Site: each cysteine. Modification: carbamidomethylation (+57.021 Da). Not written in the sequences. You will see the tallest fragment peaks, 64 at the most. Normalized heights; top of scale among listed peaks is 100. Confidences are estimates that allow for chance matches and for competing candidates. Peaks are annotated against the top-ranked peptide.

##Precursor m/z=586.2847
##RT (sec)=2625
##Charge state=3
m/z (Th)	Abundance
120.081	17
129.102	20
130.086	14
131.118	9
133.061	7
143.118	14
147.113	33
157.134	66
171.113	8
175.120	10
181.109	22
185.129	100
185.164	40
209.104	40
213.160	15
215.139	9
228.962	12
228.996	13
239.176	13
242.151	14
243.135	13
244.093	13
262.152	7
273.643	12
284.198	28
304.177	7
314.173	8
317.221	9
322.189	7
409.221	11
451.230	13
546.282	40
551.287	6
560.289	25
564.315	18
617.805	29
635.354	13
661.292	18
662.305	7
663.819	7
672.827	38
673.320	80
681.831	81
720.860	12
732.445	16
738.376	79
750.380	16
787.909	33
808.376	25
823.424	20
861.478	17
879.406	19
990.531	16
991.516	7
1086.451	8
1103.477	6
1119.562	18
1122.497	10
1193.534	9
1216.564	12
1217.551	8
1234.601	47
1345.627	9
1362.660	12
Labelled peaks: 175.120 y1 +R | 262.152 y2 +S | 409.221 y3 +F | 546.282 y4 +H | 273.643 y4++ | 808.376 y6 +FD | 879.406 y7 +A | 1122.497 y9 +DQ | 1193.534 y10 +A | 209.104 b2 +HA | 322.189 b3 +I | 451.230 b4 +E | 564.315 b5 +L | 635.354 b6 +A | 750.380 b7 +D | 304.177 b3-H2O | 181.109 a2 | 314.173 int(AIE) | 120.081 immonium F
Assignment: HAIELADQAFDHFSR
Confidence: 99%
Calculated mass: 1755.8329 Da | Share of listed intensity explained: 22% | Bonds covered: 12 of 14 | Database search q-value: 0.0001 | Precursor neutral mass: 1755.832 Da | Order not fixed by the main ion series: H1-A2, F10-D11

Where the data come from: Sample details: organism: Metallosphaera javensis; material: whole cells; treatment: none (host monoculture). The protease here was trypsin. The mass spectrometer used was Orbitrap Exploris 480, with HCD as the fragmentation method.